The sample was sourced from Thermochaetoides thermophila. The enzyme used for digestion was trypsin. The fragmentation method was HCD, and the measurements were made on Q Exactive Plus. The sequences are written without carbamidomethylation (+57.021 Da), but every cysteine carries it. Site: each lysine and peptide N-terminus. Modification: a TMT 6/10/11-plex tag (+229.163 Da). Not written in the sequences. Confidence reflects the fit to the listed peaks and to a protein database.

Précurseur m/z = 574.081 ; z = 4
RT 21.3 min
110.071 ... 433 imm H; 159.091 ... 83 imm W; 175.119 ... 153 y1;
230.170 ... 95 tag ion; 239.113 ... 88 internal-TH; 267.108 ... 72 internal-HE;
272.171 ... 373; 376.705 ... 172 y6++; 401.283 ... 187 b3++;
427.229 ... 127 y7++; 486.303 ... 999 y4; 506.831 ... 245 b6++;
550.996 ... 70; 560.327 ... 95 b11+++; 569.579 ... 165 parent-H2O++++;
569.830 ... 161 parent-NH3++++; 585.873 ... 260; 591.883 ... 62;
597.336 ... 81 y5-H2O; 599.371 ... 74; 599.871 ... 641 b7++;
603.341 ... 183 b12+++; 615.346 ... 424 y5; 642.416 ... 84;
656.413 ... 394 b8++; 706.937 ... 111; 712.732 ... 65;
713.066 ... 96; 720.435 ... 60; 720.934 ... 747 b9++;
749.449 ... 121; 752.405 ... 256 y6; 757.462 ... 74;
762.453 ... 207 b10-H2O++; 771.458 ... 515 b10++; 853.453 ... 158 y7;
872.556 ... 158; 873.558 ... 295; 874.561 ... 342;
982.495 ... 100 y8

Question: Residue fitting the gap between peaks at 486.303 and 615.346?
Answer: The peaks are 129.043 apart, matching glutamate (E) with residue mass 129.043.

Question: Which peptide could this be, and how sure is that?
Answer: TLKPGGWLETHEPTLR
Match probability: 99%

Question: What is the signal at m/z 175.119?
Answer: m/z 175.119 is assigned as y1, that is, the last residue (R), charge 1+.

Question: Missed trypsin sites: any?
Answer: None present.